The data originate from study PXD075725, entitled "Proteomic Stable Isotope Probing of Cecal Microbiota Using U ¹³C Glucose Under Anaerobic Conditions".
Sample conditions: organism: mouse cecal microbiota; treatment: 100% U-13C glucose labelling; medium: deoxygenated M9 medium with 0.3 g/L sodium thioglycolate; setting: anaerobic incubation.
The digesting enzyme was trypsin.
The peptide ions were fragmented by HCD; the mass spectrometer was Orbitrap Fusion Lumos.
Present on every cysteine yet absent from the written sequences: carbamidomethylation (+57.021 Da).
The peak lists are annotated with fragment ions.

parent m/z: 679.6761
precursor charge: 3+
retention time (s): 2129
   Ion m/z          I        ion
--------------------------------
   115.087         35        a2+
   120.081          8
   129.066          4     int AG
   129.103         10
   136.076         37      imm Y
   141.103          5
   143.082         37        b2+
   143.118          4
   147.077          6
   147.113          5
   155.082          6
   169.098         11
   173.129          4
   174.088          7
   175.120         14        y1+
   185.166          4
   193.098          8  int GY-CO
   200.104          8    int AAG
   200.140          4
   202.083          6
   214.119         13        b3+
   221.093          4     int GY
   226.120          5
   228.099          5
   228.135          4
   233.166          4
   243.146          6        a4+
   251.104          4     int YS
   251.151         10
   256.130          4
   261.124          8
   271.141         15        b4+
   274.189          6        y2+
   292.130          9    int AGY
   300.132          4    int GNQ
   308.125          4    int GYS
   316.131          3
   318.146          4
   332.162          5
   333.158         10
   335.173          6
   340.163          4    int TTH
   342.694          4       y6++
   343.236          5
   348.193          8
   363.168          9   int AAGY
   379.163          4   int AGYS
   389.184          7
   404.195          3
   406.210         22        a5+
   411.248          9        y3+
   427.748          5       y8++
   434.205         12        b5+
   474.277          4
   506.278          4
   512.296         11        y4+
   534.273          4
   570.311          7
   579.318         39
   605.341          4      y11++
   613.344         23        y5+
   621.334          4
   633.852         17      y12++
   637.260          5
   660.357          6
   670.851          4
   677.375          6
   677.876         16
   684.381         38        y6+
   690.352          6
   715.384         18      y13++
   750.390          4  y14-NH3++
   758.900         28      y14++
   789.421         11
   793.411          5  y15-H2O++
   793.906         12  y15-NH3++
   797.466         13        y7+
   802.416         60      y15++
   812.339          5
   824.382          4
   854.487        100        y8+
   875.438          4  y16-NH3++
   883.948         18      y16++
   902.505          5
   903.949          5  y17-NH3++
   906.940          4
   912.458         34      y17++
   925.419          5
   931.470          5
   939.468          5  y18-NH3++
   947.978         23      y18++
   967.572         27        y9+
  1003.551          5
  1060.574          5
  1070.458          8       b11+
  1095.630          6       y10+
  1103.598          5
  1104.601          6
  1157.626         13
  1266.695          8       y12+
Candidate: AAAGYSSYGNQIGLATTHVR
ID confidence: 99%
Modifications: none; Molecular formula: C88H137N27O29; Mass error: -0.5 ppm; Bond coverage: 18 of 19; Observed mass: 2036.006 Da